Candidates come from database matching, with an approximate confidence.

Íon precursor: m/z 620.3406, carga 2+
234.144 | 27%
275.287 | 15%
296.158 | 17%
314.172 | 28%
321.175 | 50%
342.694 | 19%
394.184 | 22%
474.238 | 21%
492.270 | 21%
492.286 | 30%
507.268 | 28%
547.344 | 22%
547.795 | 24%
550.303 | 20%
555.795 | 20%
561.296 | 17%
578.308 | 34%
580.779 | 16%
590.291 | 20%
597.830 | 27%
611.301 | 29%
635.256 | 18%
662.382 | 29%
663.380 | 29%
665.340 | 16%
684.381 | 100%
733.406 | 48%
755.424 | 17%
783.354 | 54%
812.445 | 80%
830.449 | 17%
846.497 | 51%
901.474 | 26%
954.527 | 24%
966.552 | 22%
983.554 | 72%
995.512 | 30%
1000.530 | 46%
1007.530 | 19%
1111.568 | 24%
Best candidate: (+57.02)-AQHLADILSSK
Probability correct: 0.70
Annotation:
234.144 | 27% "y2"
275.287 | 15% "?"
296.158 | 17% "?"
314.172 | 28% "?"
321.175 | 50% "y3"
342.694 | 19% "?"
394.184 | 22% "b3"
474.238 | 21% "?"
492.270 | 21% "?"
492.286 | 30% "y9++"
507.268 | 28% "b4"
547.344 | 22% "y5"
547.795 | 24% "y10-NH3++"
550.303 | 20% "?"
555.795 | 20% "?"
561.296 | 17% "?"
578.308 | 34% "b5"
580.779 | 16% "?"
590.291 | 20% "?"
597.830 | 27% "?"
611.301 | 29% "?"
635.256 | 18% "?"
662.382 | 29% "y6"
663.380 | 29% "?"
665.340 | 16% "?"
684.381 | 100% "?"
733.406 | 48% "y7"
755.424 | 17% "?"
783.354 | 54% "?"
812.445 | 80% "?"
830.449 | 17% "?"
846.497 | 51% "y8"
901.474 | 26% "b8-H2O"
954.527 | 24% "?"
966.552 | 22% "?"
983.554 | 72% "y9"
995.512 | 30% "?"
1000.530 | 46% "?"
1007.530 | 19% "?"
1111.568 | 24% "?"

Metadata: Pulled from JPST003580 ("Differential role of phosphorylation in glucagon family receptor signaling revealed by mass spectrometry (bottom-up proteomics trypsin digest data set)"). Species sampled: Homo sapiens. Peptides were produced with trypsin as the protease.